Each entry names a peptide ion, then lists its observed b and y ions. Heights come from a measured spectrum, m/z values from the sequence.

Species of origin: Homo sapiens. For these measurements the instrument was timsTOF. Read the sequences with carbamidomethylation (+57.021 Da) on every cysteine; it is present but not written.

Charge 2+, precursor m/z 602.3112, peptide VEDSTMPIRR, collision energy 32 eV
1) 344.145 | 999 <b3>
2) 431.177 | 406 <b4>
3) 444.304 | 311 <y3>
4) 532.225 | 478 <b5>
5) 541.357 | 540 <y4>
6) 663.265 | 440 <b6>
7) 672.397 | 650 <y5>
8) 773.445 | 354 <y6>
9) 860.477 | 440 <y7>
10) 975.504 | 354 <y8>
11) 1029.503 | 731 <b9>
12) 1104.547 | 177 <y9>

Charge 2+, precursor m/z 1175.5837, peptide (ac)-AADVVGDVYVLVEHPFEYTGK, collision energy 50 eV
1) 300.119 | 999 <b3>
2) 399.187 | 881 <b4>
3) 468.245 | 388 <y4>
4) 498.256 | 494 <b5>
5) 769.373 | 940 <b8>
6) 841.409 | 505 <y7>
7) 932.436 | 623 <b9>
8) 978.468 | 599 <y8>
9) 1031.504 | 905 <b10>
10) 1107.510 | 611 <y9>
11) 1206.579 | 764 <y10>
12) 1319.663 | 494 <y11>
13) 1418.731 | 353 <y12>
14) 1509.758 | 458 <b14>

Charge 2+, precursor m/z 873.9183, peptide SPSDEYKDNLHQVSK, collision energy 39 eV
1) 333.213 | 999 <y3>
2) 516.194 | 369 <b5>
3) 598.331 | 484 <y5>
4) 679.257 | 377 <b6>
5) 807.352 | 423 <b7>
6) 825.458 | 592 <y7>
7) 940.485 | 592 <y8>
8) 1068.580 | 269 <y9>
9) 1286.565 | 315 <b11>
10) 1414.623 | 400 <b12>

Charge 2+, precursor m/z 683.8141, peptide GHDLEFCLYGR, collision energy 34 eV
1) 310.115 | 621 <b3>
2) 395.204 | 999 <y3>
3) 423.199 | 574 <b4>
4) 508.288 | 303 <y4>
5) 552.241 | 345 <b5>
6) 668.318 | 411 <y5>
7) 699.310 | 210 <b6>
8) 815.387 | 215 <y6>
9) 859.340 | 383 <b7>
10) 944.429 | 714 <y7>
11) 972.424 | 243 <b8>
12) 1057.514 | 163 <y8>
13) 1172.541 | 336 <y9>
14) 1192.509 | 261 <b10>

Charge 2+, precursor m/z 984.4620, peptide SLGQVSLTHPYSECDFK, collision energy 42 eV
1) 294.181 | 601 <y2>
2) 485.272 | 488 <b5>
3) 569.239 | 999 <y4>
4) 785.313 | 590 <y6>
5) 1045.430 | 556 <y8>
6) 1182.488 | 522 <y9>
7) 1283.536 | 568 <y10>
8) 1483.652 | 420 <y12>